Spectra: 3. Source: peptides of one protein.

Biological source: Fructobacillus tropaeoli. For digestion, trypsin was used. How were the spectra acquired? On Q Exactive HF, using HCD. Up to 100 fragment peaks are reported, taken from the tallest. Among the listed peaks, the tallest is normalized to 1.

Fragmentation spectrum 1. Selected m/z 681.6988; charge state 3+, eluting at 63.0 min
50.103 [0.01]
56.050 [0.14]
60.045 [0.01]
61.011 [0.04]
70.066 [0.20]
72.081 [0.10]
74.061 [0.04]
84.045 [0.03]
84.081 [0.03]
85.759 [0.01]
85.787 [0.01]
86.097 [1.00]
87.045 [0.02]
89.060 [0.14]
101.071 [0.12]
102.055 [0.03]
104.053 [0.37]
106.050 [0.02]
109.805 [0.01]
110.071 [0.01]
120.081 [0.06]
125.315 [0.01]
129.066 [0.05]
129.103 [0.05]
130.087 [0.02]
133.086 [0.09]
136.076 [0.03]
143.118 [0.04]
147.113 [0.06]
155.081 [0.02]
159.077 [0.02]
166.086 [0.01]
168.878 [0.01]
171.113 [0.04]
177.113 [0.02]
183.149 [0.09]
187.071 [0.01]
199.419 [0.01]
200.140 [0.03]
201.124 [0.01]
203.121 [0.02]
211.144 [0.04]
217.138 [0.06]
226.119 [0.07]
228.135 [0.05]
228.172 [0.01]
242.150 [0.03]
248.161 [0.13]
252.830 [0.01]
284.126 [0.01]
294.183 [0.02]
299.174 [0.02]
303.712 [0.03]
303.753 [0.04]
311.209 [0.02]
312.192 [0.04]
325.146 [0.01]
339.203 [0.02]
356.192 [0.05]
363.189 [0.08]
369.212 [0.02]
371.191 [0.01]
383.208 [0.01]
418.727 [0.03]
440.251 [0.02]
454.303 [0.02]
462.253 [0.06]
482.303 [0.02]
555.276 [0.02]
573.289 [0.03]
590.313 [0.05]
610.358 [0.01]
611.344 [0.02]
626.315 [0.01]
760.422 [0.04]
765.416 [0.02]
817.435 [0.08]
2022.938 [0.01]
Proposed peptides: {"GAPITGLEATAMLGGIQVDTK": "very high, 99%"}
Peak annotations: 70.07 immonium P, 72.08 immonium V, 74.06 y1++, 84.05 immonium E-H2O, 84.08 immonium K-NH3, 86.10 immonium L/I, 101.07 a2+, 102.06 immonium E, 104.05 immonium M, 129.07 b2+, 129.10 y1-H2O+, 130.09 y1-NH3+, 143.12 GL-CO internal, 147.11 y1+, 159.08 TG internal, 171.11 GL internal, 183.15 PI-CO internal, 200.14 QV-CO internal, 211.14 PI internal, 226.12 b3+, 228.14 QV internal, 242.15 IQ internal, 248.16 y2+, 294.18 PIT-H2O internal, 299.17 GIQ internal, 311.21 a4+, 312.19 PIT internal, 339.20 b4+, 356.19 GGIQ internal, 363.19 y3+, 369.21 PITG internal, 371.19 GLEA internal, 440.25 b5+, 462.25 y4+, 573.29 y5-NH3+, 590.31 y5+, 610.36 b7+, 611.34 PITGLE internal, 760.42 y7+, 817.44 y8+

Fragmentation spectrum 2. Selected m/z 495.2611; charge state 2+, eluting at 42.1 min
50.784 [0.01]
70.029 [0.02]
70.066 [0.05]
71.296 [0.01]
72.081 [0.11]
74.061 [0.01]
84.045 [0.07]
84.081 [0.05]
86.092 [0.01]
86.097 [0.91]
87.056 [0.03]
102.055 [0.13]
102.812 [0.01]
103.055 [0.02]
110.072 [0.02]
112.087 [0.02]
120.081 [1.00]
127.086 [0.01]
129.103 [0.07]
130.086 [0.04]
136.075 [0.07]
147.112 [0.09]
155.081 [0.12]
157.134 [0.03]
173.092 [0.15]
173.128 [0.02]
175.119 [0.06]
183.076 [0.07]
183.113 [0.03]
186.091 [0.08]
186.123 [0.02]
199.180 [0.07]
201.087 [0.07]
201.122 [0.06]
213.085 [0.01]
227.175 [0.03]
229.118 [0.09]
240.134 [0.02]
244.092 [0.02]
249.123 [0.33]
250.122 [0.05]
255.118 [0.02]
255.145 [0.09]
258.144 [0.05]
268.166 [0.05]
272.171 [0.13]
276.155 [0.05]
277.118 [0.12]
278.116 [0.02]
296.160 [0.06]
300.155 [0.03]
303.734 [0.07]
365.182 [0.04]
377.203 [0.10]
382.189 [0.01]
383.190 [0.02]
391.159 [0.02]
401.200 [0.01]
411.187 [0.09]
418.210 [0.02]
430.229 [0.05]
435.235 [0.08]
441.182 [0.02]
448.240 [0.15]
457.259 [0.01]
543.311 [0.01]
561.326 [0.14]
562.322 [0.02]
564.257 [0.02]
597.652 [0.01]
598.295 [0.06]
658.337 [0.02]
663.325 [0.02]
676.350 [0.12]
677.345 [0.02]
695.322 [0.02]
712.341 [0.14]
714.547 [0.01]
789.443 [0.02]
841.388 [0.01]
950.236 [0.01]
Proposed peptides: {"EALDLATEK": "very high, 99%"}
Peak annotations: 74.06 immonium T, 84.05 immonium E-H2O, 84.08 immonium K-NH3, 86.10 immonium L/I, 102.06 a1+, 129.10 y1-H2O+, 130.09 y1-NH3+, 147.11 y1+, 173.09 a2+, 183.08 b2-H2O+, 201.09 b2+, 258.14 y2-H2O+, 276.16 y2+, 296.16 b3-H2O+, 300.16 ALD internal, 377.20 y3+, 401.20 DLAT internal, 411.19 b4-H2O+, 430.23 y4-H2O+, 448.24 y4+, 543.31 y5-H2O+, 561.33 y5+, 658.34 y6-H2O+, 676.35 y6+

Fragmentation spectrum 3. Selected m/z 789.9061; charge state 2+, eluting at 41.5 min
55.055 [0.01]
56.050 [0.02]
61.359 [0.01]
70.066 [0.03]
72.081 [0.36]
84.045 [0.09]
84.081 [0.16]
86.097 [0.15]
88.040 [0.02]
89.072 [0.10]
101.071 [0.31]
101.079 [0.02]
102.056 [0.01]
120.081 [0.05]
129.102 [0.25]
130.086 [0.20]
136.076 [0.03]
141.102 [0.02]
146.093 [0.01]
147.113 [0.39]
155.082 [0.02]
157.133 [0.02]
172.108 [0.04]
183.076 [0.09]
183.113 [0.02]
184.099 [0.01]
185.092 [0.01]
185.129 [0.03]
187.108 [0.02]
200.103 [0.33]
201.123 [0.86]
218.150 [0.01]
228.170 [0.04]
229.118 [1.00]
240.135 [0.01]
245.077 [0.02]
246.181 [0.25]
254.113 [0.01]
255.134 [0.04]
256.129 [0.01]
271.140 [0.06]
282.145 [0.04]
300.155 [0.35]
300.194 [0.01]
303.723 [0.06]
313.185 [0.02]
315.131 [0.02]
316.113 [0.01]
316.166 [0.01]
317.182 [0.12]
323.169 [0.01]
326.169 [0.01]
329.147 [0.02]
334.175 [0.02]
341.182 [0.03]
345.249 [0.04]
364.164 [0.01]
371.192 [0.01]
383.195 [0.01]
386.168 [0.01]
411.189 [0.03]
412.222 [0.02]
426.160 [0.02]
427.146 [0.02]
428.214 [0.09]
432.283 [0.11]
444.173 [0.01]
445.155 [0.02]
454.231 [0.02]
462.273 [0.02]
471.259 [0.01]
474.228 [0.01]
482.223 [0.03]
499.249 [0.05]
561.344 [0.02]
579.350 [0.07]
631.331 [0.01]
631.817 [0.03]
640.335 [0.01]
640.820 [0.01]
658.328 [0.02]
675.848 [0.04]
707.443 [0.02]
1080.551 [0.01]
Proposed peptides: {"DLAQAEDEKFSVVK": "very high, 99%"}
Peak annotations: 72.08 immonium V, 84.05 immonium E-H2O, 84.08 immonium K-NH3, 86.10 immonium L/I, 88.04 a1+, 101.07 immonium Q, 102.06 immonium E, 120.08 immonium F, 129.10 y1-H2O+, 130.09 y1-NH3+, 147.11 y1+, 157.13 LA-CO internal, 172.11 AQ-CO internal, 185.13 LA internal, 187.11 SV internal, 200.10 AQ internal, 201.12 a2+, 228.17 y2-H2O+, 229.12 b2+, 245.08 ED internal, 246.18 y2+, 271.14 AQA internal, 282.15 b3-H2O+, 300.16 b3+, 313.19 LAQ internal, 316.11 AED internal, 316.17 FSV-H2O internal, 329.15 QAE internal, 334.18 FSV internal, 345.25 y3+, 411.19 b4-NH3+, 428.21 b4+, 432.28 y4+, 444.17 QAED internal, 445.16 AEDE internal, 462.27 KFSV internal, 471.26 a5+, 482.22 b5-NH3+, 499.25 b5+, 561.34 y5-H2O+, 579.35 y5+, 631.33 y11-H2O++, 631.82 y11-NH3++, 640.34 y11++, 675.85 y12++, 707.44 y6+, 1080.55 y9+

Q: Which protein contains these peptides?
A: Cyclic-di-AMP phosphodiesterase (FTRO_0080370, A0A3F3H2Z5).

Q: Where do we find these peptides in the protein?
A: DLAQAEDEKFSVVK (246-259), EALDLATEK (424-432), GAPITGLEATAMLGGIQVDTK (503-523).

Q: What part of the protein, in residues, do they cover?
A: Out of 677 residues, 44; that is 6%.